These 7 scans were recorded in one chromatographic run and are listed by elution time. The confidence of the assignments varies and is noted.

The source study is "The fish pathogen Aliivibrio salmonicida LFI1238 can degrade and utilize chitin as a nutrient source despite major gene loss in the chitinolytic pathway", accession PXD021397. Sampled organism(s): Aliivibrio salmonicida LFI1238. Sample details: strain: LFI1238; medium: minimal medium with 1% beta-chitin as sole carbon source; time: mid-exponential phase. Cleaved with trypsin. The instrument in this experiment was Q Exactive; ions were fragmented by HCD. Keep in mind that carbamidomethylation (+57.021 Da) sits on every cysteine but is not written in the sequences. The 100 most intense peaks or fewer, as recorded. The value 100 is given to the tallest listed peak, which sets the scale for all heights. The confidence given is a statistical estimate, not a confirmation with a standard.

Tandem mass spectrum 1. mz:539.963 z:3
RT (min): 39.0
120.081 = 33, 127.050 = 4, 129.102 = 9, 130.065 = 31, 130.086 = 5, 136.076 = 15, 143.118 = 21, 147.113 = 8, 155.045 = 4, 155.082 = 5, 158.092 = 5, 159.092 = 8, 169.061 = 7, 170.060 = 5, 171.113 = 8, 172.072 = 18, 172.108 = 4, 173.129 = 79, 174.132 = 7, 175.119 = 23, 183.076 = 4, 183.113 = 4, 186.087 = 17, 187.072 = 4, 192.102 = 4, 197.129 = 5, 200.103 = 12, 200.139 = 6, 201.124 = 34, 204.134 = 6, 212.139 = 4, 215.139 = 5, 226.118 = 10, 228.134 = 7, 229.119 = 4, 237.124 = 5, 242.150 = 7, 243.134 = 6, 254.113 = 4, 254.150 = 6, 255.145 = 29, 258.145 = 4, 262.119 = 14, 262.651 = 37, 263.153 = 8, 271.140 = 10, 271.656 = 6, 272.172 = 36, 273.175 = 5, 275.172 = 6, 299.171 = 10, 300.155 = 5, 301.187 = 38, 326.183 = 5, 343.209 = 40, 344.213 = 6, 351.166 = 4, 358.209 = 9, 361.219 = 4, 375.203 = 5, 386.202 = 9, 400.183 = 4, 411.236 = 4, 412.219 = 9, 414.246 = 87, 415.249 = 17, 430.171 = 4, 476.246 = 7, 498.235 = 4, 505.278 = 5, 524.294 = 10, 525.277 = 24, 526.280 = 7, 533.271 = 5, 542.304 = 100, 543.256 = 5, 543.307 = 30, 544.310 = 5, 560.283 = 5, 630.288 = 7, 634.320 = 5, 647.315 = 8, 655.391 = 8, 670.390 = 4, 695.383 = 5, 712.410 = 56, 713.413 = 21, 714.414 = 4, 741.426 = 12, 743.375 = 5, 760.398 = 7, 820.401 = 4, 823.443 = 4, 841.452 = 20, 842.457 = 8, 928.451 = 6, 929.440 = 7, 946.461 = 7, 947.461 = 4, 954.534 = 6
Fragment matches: -
Proposed peptide: not identified

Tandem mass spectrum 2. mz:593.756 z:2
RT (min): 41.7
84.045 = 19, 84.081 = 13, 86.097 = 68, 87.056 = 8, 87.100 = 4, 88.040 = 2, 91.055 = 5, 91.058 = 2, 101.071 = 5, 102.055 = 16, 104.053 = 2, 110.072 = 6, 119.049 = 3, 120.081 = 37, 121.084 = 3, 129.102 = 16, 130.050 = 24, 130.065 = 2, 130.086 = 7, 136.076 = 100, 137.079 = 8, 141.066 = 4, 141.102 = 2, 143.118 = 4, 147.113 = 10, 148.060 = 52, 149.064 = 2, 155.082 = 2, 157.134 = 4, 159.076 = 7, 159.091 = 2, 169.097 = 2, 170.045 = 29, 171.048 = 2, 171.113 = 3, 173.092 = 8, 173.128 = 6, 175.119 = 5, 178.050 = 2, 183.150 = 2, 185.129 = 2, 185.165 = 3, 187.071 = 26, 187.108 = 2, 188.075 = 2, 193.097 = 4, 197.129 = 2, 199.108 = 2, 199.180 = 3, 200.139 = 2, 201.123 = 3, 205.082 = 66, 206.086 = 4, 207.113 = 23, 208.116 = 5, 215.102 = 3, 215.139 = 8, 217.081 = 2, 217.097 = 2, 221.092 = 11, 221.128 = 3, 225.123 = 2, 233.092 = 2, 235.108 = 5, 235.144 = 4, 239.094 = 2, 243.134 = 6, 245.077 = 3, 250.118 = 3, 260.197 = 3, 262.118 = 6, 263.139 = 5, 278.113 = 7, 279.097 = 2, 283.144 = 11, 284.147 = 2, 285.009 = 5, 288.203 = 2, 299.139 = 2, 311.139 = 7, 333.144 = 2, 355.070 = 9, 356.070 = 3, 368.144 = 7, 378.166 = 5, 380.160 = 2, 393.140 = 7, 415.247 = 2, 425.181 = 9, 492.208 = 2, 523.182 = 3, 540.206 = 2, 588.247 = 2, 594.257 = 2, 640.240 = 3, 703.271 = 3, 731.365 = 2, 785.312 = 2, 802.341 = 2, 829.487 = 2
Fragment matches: -
Proposed peptide: no reliable match

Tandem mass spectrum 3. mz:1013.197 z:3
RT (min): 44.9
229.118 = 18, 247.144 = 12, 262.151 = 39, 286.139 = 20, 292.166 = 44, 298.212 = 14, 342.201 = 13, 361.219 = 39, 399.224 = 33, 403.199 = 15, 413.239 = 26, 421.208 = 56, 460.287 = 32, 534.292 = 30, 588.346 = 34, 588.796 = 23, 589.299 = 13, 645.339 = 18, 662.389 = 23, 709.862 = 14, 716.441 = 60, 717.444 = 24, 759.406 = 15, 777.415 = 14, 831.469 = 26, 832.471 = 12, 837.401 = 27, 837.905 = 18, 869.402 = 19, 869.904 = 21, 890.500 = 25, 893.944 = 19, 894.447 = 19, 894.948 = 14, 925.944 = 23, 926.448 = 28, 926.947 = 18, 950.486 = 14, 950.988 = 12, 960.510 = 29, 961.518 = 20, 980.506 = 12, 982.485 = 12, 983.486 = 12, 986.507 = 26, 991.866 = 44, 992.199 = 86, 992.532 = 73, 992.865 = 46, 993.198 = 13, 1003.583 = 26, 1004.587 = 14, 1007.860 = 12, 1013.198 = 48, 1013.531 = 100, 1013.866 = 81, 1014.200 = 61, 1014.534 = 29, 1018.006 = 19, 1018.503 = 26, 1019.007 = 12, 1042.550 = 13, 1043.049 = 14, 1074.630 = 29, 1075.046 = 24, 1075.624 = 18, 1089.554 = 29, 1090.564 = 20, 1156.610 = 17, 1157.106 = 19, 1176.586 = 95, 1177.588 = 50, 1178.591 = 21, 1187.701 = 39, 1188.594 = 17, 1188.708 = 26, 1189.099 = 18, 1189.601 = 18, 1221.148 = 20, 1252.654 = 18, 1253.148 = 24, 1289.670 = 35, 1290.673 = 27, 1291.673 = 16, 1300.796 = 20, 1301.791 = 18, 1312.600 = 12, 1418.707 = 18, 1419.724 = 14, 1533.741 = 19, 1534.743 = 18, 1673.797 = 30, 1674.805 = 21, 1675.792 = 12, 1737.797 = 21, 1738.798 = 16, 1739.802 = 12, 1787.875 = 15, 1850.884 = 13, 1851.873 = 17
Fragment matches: -
Proposed peptide: no peptide assigned

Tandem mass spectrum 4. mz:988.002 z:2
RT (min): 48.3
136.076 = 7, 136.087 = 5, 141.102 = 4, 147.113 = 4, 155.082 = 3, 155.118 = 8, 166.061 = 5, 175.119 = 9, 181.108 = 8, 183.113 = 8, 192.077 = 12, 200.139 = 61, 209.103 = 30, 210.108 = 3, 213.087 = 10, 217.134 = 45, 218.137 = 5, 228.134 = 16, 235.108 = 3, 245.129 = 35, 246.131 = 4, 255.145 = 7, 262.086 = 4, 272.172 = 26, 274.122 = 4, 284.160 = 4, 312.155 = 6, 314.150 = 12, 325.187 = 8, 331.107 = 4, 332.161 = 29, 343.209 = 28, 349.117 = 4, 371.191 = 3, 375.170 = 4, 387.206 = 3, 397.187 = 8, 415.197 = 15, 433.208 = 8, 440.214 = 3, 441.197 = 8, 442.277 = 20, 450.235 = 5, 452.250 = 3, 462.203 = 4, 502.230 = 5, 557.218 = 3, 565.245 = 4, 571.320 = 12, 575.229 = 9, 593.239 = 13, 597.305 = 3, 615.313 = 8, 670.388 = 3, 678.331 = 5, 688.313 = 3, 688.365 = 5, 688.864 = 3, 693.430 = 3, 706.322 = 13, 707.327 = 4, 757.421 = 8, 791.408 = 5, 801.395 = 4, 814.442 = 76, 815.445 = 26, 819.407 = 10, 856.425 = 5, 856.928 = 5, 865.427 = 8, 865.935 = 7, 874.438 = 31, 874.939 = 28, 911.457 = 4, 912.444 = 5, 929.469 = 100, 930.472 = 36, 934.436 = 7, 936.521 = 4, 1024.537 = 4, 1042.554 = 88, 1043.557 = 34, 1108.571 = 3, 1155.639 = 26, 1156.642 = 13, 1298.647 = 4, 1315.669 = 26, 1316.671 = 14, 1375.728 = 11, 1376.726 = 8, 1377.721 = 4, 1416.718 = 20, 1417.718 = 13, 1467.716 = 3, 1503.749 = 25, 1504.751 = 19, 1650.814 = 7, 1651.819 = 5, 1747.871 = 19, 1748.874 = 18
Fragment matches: -
Proposed peptide: none found
A peptide near this m/z would explain some peaks: NIPFSTCILNGSVEVAPR/2 at m/z 987.51, with 175.12 (y1), 228.13 (b2), 272.17 (y2), 325.19 (b3), 343.21 (y3), 442.28 (y4), 571.32 (y5), 670.39 (y6), 757.42 (y7), 814.44 (y8)

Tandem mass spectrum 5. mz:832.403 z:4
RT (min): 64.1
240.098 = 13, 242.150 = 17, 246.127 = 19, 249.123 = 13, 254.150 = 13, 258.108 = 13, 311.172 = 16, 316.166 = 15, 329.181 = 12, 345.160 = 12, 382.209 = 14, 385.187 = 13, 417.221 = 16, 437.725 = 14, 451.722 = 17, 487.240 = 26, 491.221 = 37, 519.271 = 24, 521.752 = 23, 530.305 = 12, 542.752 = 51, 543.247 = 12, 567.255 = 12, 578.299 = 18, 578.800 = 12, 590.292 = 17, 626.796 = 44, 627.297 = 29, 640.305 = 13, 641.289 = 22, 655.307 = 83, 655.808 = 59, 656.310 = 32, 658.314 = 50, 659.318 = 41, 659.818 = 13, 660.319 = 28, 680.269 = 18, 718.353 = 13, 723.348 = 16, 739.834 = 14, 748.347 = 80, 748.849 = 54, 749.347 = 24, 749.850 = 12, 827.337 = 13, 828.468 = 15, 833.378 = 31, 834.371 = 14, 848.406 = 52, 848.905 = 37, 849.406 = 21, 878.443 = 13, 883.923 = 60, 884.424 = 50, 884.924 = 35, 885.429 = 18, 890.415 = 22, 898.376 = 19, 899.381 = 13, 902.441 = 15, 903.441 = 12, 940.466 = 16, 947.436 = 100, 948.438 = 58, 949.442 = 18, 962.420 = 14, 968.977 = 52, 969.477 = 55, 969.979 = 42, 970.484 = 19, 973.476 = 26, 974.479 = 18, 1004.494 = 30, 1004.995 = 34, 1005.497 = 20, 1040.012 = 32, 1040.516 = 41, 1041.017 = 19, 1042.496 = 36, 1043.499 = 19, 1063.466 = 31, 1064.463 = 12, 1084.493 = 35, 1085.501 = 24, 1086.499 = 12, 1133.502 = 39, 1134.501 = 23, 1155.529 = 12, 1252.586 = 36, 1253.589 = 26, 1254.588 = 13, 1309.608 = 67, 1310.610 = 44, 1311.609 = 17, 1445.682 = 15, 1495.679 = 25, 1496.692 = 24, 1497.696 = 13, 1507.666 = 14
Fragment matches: -
Proposed peptide: no confident match

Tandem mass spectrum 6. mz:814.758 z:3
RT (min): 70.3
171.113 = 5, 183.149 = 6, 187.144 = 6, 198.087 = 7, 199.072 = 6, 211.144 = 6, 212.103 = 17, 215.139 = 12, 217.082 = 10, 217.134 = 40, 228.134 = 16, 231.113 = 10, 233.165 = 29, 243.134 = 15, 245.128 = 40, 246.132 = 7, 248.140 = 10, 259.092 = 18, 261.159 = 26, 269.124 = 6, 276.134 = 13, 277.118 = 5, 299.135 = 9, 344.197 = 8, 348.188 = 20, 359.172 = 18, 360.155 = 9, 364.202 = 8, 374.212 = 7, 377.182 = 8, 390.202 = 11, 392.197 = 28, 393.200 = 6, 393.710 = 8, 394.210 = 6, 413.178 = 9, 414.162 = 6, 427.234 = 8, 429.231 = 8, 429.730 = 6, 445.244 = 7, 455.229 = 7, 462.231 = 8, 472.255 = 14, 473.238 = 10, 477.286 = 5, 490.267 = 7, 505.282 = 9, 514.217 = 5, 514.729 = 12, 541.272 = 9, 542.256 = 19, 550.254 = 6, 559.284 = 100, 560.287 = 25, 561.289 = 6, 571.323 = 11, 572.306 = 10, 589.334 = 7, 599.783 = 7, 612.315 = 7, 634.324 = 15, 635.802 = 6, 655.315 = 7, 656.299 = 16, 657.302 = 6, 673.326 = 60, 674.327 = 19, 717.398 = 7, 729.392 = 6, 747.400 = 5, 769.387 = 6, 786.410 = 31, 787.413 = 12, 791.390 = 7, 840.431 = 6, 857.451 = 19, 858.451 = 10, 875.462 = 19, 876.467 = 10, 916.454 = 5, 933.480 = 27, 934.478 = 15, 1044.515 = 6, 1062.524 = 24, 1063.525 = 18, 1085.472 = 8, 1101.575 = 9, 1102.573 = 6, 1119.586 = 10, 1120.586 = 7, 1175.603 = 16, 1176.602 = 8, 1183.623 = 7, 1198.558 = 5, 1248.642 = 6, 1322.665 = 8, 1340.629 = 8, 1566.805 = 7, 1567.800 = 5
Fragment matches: -
Proposed peptide: unassigned

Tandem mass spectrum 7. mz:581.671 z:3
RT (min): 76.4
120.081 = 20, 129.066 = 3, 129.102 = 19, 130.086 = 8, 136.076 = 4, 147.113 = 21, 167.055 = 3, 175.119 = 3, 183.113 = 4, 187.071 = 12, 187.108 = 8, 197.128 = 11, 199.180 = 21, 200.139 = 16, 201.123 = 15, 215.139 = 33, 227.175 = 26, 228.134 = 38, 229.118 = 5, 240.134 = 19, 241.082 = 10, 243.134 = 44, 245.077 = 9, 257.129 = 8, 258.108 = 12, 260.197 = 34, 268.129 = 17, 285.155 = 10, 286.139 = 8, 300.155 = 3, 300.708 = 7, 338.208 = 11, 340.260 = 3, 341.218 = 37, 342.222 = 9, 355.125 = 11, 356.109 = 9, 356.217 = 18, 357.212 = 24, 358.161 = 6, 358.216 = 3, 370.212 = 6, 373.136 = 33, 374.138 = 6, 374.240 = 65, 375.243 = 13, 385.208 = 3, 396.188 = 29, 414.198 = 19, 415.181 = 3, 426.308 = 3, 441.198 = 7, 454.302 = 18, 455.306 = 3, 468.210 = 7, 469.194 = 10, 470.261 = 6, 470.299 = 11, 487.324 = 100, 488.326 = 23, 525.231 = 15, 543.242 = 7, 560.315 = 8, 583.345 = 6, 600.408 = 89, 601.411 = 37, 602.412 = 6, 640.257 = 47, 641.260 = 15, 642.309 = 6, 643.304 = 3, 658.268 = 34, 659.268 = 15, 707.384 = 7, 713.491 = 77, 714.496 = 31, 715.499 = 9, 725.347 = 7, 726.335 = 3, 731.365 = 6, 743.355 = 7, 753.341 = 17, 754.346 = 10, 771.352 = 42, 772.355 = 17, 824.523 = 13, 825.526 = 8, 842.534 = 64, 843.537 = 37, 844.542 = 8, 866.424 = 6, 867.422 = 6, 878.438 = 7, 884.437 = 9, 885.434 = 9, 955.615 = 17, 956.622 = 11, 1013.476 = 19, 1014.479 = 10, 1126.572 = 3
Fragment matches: -
Proposed peptide: none found